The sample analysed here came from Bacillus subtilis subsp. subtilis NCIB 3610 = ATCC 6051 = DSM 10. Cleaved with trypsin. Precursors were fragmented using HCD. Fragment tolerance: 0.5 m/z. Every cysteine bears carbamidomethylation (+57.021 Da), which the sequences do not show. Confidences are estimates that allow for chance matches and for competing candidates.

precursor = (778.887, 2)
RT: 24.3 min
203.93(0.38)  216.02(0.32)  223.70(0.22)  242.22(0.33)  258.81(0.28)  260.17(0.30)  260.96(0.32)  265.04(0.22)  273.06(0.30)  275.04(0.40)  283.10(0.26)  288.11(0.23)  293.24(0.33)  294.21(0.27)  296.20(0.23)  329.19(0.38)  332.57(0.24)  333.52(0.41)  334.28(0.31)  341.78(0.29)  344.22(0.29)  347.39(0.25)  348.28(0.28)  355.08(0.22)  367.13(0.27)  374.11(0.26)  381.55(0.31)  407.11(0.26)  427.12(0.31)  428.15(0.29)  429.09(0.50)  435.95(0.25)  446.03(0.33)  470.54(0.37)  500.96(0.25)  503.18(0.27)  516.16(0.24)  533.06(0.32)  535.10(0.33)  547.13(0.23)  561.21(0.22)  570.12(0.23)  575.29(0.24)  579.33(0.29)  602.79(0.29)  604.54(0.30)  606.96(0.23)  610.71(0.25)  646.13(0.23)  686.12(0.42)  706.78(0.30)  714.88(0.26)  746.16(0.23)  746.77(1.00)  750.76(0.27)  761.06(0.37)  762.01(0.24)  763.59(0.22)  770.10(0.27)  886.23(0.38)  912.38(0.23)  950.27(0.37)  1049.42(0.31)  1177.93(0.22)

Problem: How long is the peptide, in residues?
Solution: Peptide length = 13 residues.

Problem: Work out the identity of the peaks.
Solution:
ion	m/z
y3	407.11
y4	535.10
y8	950.27
y12²⁺	714.88
b2	242.22
b3	329.19
b4-NH3	427.12
a5	579.33
p-H2O²⁺	770.10

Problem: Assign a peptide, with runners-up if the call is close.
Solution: KLSDYAESQQLM(+15.99)K
Match probability: 99%
Alternative assignments: none in contention

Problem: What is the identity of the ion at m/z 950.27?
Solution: What appears at m/z 950.27 is y8, namely the last 8 residues (AESQQLMK), charge 1+.

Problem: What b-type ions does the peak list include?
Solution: b2 and b3.

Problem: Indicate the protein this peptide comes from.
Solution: Plipastatin synthase subunit D (ppsD, P94459), residues 3302 to 3314.

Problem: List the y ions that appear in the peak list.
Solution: y3, y4, y8 and y12.